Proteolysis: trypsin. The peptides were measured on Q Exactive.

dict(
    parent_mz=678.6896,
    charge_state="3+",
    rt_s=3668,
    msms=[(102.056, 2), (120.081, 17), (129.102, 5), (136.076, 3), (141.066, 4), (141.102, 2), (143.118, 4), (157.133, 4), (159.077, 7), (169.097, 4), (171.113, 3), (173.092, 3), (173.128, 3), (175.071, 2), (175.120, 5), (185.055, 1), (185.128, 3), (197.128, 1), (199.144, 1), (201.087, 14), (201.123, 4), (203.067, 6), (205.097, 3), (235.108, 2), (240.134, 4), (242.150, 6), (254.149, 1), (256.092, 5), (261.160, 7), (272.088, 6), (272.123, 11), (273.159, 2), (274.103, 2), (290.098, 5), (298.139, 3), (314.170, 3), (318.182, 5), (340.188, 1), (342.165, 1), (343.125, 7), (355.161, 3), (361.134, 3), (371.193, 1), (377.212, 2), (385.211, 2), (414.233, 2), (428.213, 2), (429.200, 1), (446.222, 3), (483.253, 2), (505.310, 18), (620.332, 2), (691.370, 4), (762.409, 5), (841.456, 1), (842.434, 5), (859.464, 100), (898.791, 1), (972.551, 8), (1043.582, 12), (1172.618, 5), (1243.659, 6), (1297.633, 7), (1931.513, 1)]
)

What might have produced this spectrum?
ASDSLFGLAEALPAADKTTR
Probability correct: 0.99
Alternatives: none

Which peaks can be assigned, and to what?
imm. E 102.056
imm. F 120.081
b(2)-H2O 141.066
PA-CO internal 141.102
GL-CO internal 143.118
LA-CO internal 157.133
b(2) 159.077
PA internal 169.097
GL internal 171.113
AE-CO internal 173.092
SL-CO internal 173.128
SD-CO internal 175.071
y(1) 175.120
SD-H2O internal 185.055
LA internal 185.128
AE internal 201.087
SL internal 201.123
SD internal 203.067
FG internal 205.097
PAA internal 240.134
GLA internal 242.150
b(3)-H2O 256.092
LF internal 261.160
SDS-H2O internal 272.088
AEA internal 272.123
b(3) 274.103
SDS internal 290.098
LAE internal 314.170
LFG internal 318.182
b(4)-H2O 343.125
PAAD internal 355.161
b(4) 361.134
GLAE internal 371.193
y(3) 377.212
DKTT internal 446.222
PAADK internal 483.253
y(4) 505.310
y(5) 620.332
y(6) 691.370
y(7) 762.409
y(8)-H2O 841.456
y(8)-NH3 842.434
y(8) 859.464
y(9) 972.551
y(10) 1043.582
y(11) 1172.618
y(12) 1243.659

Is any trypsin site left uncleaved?
Missed sites: 1, after K17.

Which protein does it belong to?
Uncharacterized protein (FUT82_14265, A0A0B7GWS4, Treponema phagedenis), residues 123 to 142.

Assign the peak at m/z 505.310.
mz=505.310; ion=y(4); description=the last 4 residues (KTTR), charge 1+